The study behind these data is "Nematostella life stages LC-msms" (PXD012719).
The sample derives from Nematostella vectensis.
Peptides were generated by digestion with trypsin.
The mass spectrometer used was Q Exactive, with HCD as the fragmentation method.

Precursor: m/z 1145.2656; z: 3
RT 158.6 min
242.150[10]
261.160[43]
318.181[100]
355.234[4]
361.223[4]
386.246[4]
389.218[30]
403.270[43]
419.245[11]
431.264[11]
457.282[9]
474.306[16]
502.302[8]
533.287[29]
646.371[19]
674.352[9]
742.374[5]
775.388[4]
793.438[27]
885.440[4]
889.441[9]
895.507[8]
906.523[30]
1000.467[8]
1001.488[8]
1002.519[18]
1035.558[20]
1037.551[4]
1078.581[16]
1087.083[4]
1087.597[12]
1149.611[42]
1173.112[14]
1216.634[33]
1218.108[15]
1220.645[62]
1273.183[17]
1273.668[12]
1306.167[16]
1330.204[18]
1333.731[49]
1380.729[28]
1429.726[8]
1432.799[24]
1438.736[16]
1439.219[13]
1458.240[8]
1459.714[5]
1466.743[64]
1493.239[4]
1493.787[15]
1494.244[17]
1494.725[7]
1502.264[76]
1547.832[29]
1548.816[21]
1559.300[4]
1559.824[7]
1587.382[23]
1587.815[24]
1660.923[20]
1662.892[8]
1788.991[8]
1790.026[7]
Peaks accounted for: y3 +MLR at 419.25, y4 +N at 533.29, y5 +I at 646.37, y6 +F at 793.44, y7 +L at 906.52, y8 +E at 1035.56, y9 +N at 1149.61, y10 +A at 1220.65, y11 +L at 1333.73, y12 +V at 1432.80, y13 +D at 1547.83, y14 +L at 1660.92, y15 +K at 1788.99, y18²⁺ +QQQ at 1087.08, y20²⁺ +GD at 1173.11, y21²⁺ +S at 1216.63, y22²⁺ +I at 1273.18, y23²⁺ +N at 1330.20, y24²⁺ +T at 1380.73, y26²⁺ +GD at 1466.74, y27²⁺ +A at 1502.26, b2 +LF at 261.16, b3 +G at 318.18, b4 +I at 431.26, b5 +A at 502.30, b7 +GD at 674.35, b9 +TN at 889.44, b10 +I at 1002.52, b19²⁺ at 1001.49, y18-NH3²⁺ at 1078.58, y25-NH3²⁺ at 1429.73, y26-NH3²⁺ at 1458.24, a4 at 403.27, a5 at 474.31, int GIA at 242.15, int FGIA at 389.22
Candidates, best first:
1) LFGIAGDTNISGDQQQKLDVLANELFINMLR | 99%
Theoretical neutral mass: 3432.7711 Da
Share of listed intensity explained: 77%
Backbone bonds with an ion: 23 of 30
Protein match: Fructose-1,6-bisphosphatase isozyme 2 (NEMVEDRAFT_v1g172491, A7SNH7)